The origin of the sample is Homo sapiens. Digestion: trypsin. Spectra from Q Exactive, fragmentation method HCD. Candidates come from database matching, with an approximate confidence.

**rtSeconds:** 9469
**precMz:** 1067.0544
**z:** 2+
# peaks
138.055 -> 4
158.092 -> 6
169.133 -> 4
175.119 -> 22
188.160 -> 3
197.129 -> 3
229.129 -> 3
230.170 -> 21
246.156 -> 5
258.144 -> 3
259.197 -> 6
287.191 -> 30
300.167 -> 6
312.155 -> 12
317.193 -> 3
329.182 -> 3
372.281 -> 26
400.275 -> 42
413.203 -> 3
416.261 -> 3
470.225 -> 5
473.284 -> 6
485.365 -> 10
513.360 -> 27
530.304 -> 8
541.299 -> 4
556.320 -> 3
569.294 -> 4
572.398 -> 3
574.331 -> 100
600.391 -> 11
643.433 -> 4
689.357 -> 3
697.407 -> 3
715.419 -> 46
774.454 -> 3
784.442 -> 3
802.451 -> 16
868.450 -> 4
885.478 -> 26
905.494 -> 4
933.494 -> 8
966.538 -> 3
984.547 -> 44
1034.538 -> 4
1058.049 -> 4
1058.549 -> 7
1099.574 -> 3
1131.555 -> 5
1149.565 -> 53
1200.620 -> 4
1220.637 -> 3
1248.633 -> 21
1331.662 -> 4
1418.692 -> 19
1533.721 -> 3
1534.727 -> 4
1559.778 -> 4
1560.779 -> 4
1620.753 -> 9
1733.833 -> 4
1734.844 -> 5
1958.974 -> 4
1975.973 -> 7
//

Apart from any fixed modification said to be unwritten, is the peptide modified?
Yes, as follows: a TMT 6/10/11-plex tag on the N-terminus.

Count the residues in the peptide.
A total of 19 residues.

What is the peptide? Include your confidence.
[+229.1629]-GLLSDSMTDVPVDTGVAAR (99%)

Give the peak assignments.
158.092 y1-NH3; 169.133 int(VP-CO); 175.119 y1; 197.129 int(VP); 229.129 y2-NH3; 230.170 cleaved tag; 246.156 y2; 258.144 int(TGV); 259.197 a1; 287.191 b1; 300.167 y3-NH3; 312.155 int(DVP); 317.193 y3; 329.182 int(TGVA); 372.281 a2; 400.275 b2; 413.203 int(TDVP); 416.261 y4; 470.225 int(PVDTG); 473.284 y5; 485.365 a3; 513.360 b3; 556.320 y6-H2O; 569.294 int(PVDTGV); 572.398 a4; 574.331 y6; 600.391 b4; 689.357 y7; 697.407 b5-H2O; 715.419 b5; 774.454 a6; 784.442 b6-H2O; 802.451 b6; 868.450 y9-NH3; 885.478 y9; 905.494 a7; 933.494 b7; 966.538 y10-H2O; 984.547 y10; 1034.538 b8; 1058.049 precursor-H2O++; 1058.549 precursor-NH3++; 1099.574 y11; 1131.555 b9-H2O; 1149.565 b9; 1200.620 y12; 1220.637 a10; 1248.633 b10; 1331.662 y13; 1418.692 y14; 1533.721 y15; 1534.727 y15 M+1; 1559.778 b13; 1560.779 b13 M+1; 1620.753 y16; 1733.833 y17; 1734.844 y17 M+1

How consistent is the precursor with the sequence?
The mass error is -2.1 ppm, as the calculated m/z is 1067.0566.

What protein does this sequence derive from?
Tumor protein D54 (TPD52L2, O43399), residues 16 to 34.

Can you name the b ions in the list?
b1, b2, b3, b4, b5, b6, b7, b8, b9, b10 and b13.